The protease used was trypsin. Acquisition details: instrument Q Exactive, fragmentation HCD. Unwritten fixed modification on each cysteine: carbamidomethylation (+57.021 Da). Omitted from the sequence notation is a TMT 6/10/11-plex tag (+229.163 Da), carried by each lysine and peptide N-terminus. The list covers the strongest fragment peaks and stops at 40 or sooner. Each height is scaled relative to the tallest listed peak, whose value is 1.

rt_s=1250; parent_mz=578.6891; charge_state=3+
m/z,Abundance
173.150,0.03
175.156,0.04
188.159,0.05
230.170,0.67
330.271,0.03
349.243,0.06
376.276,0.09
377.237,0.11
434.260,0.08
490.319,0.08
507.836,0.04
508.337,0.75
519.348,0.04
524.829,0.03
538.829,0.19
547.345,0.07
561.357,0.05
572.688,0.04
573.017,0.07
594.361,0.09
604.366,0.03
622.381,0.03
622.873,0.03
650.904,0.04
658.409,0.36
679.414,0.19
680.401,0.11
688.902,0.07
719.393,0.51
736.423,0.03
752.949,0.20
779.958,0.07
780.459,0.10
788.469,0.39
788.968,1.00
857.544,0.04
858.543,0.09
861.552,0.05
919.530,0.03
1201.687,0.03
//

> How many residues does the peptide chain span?
Length: 10 residues.

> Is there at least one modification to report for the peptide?
No, there is none to report.

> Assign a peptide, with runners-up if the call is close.
FGLGDKPANK
Match probability: 0.99

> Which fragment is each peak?
508.34 y5(2+)
230.17 whole tag
719.39 b5
658.41 y4
679.41 y9(2+)
538.83 b6(2+)
377.24 b1
376.28 y1
594.36 y7(2+)
434.26 b2
490.32 y2
573.02 precursor-17(3+)
547.35 b3
349.24 a1
561.36 y3
572.69 precursor-18(3+)
519.35 a3
650.90 y8(2+)
604.37 b4
622.87 b8(2+)

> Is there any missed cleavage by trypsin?
Missed cleavages: none.

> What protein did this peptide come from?
Soluble inorganic pyrophosphatase 6, chloroplastic (PPA6, Q9LXC9), residues 261 to 270; number of other genes with the same peptide: 1.

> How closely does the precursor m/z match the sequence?
m/z calculated: 578.6888. Resulting error: +0.6 ppm.